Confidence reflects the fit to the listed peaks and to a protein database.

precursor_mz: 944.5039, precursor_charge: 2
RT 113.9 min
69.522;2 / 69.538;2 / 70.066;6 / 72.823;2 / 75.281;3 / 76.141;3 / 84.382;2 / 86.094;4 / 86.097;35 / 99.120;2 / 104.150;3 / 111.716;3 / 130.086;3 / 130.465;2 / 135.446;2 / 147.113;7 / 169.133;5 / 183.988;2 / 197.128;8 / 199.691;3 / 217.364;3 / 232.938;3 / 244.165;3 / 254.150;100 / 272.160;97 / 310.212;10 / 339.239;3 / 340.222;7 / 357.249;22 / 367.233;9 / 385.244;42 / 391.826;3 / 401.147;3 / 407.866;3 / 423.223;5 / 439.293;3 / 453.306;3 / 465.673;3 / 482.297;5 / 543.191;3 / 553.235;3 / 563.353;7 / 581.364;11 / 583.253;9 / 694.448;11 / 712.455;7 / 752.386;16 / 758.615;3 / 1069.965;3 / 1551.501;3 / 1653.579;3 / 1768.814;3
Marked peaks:
  147.113 y1 +K
  423.223 y3 +FE
  583.253 y4 +C(+57.02)
  752.386 y13²⁺
  272.160 b3 +GTI
  385.244 b4 +L
  482.297 b5 +P
  581.364 b6 +V
  694.448 b7 +L
  130.086 y1-NH3
  254.150 b3-H2O
  367.233 b4-H2O
  563.353 b6-H2O
  244.165 a3
  357.249 a4
  169.133 int. PV-CO
  197.128 int. PV
  310.212 int. LPV
  70.066 imm(P)
  86.097 imm(L/I)
Best candidate: GTILPVLGANIQQC(+57.02)FEK
Certainty: 0.99
Runners-up: none
Mods: carbamidomethylation on C14; Chemical formula: C84H138N22O25S; Theoretical neutral mass: 1886.9924 Da; Mass error: +0.4 ppm; Matched intensity: 81%; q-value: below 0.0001; Measured neutral mass: 1886.993 Da; Residues the ladder does not order: G1-I3, G8-Q13, F15-E16

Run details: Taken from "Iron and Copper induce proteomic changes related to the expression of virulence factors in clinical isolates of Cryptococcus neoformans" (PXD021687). The sample derives from Cryptococcus neoformans VNI. Cells were broken by bead beating in lysis buffer and the cytoplasmic extract was cleaned on a concentrator gel. Proteins were reduced, alkylated and digested in-gel with trypsin. Label-free nanoLC-MS/MS was run on an EASY-nLC1000 with a Q Exactive HF. Enzymatic digestion was performed using trypsin. Instrument: Q Exactive HF.